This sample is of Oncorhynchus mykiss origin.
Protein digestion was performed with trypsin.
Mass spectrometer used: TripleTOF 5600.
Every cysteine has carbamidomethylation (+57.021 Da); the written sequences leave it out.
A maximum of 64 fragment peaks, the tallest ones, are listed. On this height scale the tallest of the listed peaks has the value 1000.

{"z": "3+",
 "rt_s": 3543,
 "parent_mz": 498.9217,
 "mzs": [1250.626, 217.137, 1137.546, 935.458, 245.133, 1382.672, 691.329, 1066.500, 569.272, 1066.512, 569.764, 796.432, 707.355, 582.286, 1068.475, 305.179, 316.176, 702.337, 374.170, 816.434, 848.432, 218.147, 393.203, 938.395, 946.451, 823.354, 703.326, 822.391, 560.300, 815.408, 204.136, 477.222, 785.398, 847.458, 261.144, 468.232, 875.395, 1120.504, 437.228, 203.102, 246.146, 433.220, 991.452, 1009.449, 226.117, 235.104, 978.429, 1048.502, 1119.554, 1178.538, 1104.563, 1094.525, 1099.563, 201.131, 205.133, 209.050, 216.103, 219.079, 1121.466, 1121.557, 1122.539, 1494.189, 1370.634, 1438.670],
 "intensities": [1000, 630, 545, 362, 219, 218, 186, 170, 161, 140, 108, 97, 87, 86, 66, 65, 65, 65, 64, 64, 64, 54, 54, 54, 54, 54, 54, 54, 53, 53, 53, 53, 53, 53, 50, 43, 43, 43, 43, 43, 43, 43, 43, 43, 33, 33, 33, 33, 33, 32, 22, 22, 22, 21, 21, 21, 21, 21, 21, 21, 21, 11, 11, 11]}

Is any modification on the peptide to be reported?
None.

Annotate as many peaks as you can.
204.136 -> y2, 217.137 -> a2, 245.133 -> b2, 305.179 -> y3, 468.232 -> y8²⁺, 560.300 -> b5, 569.272 -> y10²⁺, 691.329 -> y12²⁺, 707.355 -> y6, 822.391 -> y7, 935.458 -> y8, 1048.502 -> y9-H2O, 1066.500 -> y9, 1120.504 -> y10-NH3, 1137.546 -> y10, 1250.626 -> y11

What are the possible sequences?
IMIAMLDRDMTGK
How sure: firm, 99%
Not ruled out: none

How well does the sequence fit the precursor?
theoretical_mz=498.9208; error=+1.9 ppm.

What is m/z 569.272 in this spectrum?
Ion: y10²⁺. m/z: 569.272. Corresponds to the last 10 residues (AMLDRDMTGK), charge 2+.

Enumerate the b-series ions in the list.
b2 and b5.